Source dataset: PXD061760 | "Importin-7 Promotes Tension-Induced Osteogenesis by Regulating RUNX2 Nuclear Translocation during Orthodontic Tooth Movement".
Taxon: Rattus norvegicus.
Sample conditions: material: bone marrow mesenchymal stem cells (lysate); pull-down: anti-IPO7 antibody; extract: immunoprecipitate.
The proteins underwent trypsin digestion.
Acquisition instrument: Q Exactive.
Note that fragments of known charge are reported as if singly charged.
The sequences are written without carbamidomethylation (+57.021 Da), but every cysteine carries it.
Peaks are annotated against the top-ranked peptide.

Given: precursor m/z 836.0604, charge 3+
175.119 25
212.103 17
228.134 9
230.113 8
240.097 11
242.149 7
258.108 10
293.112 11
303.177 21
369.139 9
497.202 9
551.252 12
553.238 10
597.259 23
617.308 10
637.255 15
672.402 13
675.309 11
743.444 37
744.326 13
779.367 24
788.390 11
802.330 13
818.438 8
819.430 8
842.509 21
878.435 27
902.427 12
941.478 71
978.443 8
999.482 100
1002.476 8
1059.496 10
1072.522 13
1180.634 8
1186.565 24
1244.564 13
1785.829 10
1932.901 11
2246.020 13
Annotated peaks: no ion series assigned
Match: unassigned
Neutral mass: 2505.159 Da